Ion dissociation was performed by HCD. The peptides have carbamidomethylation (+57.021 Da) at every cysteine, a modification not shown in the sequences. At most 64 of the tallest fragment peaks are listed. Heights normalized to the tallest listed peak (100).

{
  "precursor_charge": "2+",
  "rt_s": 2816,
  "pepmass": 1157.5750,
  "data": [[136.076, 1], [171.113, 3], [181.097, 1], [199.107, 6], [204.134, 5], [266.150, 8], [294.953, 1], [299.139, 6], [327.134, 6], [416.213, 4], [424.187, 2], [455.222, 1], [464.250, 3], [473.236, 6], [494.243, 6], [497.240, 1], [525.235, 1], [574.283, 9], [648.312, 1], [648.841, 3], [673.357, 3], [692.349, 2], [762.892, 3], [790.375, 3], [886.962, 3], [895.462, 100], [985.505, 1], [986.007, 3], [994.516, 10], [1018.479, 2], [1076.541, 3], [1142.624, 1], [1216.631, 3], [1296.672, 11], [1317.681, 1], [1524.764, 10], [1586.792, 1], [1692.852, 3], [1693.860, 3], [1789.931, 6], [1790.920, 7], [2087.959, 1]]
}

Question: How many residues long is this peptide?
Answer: 23 amino acid residues.

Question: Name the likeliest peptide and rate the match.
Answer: YYPTPPAPMPGPTTGLVTGPDGK
P(correct): 0.99

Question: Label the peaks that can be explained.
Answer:
y2: 204.134
y4: 416.213
y5: 473.236
y6: 574.283
y7: 673.357
y12: 1142.624
y14: 1296.672
y14++: 648.841
y16: 1524.764
y16++: 762.892
y18: 1692.852
y19: 1789.931
y19++: 895.462
y21++: 994.516
b2: 327.134
b3: 424.187
b4: 525.235
b7: 790.375
b9: 1018.479
y5-H2O: 455.222
y19-NH3++: 886.962
y21-H2O++: 985.505
y21-NH3++: 986.007
a2: 299.139
a4: 497.240
int GL: 171.113
int PT-H2O: 181.097
int PT: 199.107
int PPA: 266.150
int PTPPA: 464.250
int PPAPM: 494.243
immonium Y: 136.076
y18 iso1: 1693.860
y19 iso1: 1790.920

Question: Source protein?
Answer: Lipopolysaccharide-induced tumor necrosis factor-alpha factor (LITAF, Q99732), residues 32 to 54.

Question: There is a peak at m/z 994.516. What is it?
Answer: m/z 994.516 is labelled y21++, which refers to the last 21 residues (PTPPAPMPGPTTGLVTGPDGK), charge 2+.